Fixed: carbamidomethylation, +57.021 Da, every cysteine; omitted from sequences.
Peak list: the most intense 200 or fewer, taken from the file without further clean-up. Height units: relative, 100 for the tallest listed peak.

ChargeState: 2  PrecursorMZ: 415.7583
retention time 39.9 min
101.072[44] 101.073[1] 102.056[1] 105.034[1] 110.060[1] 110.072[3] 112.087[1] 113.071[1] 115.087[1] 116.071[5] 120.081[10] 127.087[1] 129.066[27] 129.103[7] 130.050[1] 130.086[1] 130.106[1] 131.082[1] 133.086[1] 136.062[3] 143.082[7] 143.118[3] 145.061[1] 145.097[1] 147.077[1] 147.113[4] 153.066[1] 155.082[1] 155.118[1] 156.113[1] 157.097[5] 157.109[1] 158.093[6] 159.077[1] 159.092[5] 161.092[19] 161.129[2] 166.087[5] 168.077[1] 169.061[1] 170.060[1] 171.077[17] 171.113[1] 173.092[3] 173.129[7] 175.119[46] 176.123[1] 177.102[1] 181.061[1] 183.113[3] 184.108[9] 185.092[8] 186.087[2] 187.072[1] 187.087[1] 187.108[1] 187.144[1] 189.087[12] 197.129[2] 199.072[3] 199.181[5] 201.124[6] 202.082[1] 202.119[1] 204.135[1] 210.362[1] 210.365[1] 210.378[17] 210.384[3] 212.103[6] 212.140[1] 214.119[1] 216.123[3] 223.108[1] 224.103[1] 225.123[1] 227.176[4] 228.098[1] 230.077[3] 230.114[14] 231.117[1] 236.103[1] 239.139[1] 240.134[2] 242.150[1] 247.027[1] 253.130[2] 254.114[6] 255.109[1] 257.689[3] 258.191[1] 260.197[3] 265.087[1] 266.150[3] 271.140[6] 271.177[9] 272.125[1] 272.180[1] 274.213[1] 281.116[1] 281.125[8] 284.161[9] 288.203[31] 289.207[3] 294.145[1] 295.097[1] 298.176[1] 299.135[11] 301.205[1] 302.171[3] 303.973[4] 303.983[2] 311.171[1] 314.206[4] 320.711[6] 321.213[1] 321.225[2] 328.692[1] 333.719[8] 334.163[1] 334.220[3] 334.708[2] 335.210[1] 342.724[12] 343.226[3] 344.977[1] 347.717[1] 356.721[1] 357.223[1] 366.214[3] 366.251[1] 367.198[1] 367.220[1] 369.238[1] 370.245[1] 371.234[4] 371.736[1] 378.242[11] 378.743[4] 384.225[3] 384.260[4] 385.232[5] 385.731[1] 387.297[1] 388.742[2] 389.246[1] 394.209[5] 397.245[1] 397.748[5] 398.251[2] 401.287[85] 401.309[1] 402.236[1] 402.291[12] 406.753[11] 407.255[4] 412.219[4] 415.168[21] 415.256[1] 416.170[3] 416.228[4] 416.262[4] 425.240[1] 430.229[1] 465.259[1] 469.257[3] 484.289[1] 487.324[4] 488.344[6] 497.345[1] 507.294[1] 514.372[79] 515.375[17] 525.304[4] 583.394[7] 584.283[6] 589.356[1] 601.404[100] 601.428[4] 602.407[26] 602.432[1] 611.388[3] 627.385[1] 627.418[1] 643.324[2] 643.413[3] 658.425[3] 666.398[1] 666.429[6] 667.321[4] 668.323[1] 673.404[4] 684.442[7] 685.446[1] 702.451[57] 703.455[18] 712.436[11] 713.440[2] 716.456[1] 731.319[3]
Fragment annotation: 175.119 [y1]; 288.203 [y2]; 401.287 [y3]; 514.372 [y4]; 257.689 [y4++]; 601.404 [y5]; 301.205 [y5++]; 702.451 [y6]; 129.066 [b2]; 230.114 [b3]; 430.229 [b5]; 157.109 [y1-H2O]; 158.093 [y1-NH3]; 271.177 [y2-NH3]; 384.260 [y3-NH3]; 497.345 [y4-NH3]; 583.394 [y5-H2O]; 684.442 [y6-H2O]; 342.724 [y6-H2O++]; 371.234 [y7-H2O++]; 212.103 [b3-H2O]; 299.135 [b4-H2O]; 412.219 [b5-H2O]; 525.304 [b6-H2O]; 101.072 [a2]; 202.119 [a3]; 402.236 [a5]; 406.753 [precursor-H2O++]; 131.082 [GT-CO internal]; 159.077 [GT internal]; 161.092 [TS-CO internal]; 171.077 [TS-H2O internal]; 173.129 [SL-CO internal]; 183.113 [SL-H2O internal]; 189.087 [TS internal]; 199.181 [LI-CO internal]; 201.124 [SL internal]; 227.176 [LI internal]; 284.161 [TSL-H2O internal]; 302.171 [TSL internal]; 314.206 [SLI internal]; 415.256 [TSLI internal]; 112.087 [imm(R-NH3)]; 176.123 [y1 isotope]; 231.117 [b3 isotope]; 258.191 [y4++ isotope]; 272.180 [y2-NH3 isotope]; 289.207 [y2 isotope]; 343.226 [y6-H2O++ isotope]; 371.736 [y7-H2O++ isotope]; 402.291 [y3 isotope]; 407.255 [precursor-H2O++ isotope]; 515.375 [y4 isotope]; 602.407 [y5 isotope]; 685.446 [y6-H2O isotope]; 703.455 [y6 isotope]
Peptide call: AGTSLILR 0.98
Mods: none; Calculated mass: 829.5022 Da; Explained intensity: 67%; Cleavages seen: 6 of 7; Protein's organism: Mus musculus

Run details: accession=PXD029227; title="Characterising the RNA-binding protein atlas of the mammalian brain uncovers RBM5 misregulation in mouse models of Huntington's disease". Sample from Mus musculus. The study develops brain-pCLAP, a UV cross-linking and oligo(dT) pull-down workflow that identifies RNA-binding proteins and their RNA-binding regions in mouse brain. In these runs, one hemisphere of each wild-type mouse brain was UV cross-linked and the other was left un-cross-linked as background control. Four mice were used. The sample: material: brain hemisphere dissociated cells; genotype: wild type (R6/2 littermate); treatment: UV cross-linked (254 nm); extract: oligo(dT) pull-down of RNA-bound peptides; method: Q Exactive HF, C18 nanoLC, DDA. Cleaved with trypsin. Tandem mass spectra were obtained by HCD.